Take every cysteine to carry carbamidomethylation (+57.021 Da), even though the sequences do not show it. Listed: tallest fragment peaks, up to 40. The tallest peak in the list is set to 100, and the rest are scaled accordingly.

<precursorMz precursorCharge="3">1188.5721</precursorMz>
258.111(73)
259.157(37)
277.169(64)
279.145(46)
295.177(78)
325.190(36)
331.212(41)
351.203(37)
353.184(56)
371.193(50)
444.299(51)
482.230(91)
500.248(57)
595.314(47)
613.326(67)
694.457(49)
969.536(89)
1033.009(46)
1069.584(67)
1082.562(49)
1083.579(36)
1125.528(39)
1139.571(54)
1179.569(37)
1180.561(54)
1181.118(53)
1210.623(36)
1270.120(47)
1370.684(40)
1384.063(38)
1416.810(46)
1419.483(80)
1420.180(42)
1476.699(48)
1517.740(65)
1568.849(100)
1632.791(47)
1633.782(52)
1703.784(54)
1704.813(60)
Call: EGALELLADLCENMDNAADFCQLSGMHLLVGR with an M+1 precursor, probability 80%
Neutral mass: 3562.694 Da (M+1 peak)
Peak identities: 482.230 b5-H2O; 969.536 y9; 258.111 b3; 613.326 b6; 500.248 b5; 353.184 b4-H2O; 1180.561 y21-H2O++; 1633.782 y14 iso1; 444.299 y4; 371.193 b4; 595.314 b6-H2O; 1632.791 y14; 331.212 y3; 1370.684 y12

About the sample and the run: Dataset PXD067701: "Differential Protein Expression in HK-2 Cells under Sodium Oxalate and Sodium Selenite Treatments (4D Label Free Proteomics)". Derived from Homo sapiens. The sample: strain: HK-2; material: cells. Enzymatic digestion was performed using trypsin. Setup: Q Exactive, HCD.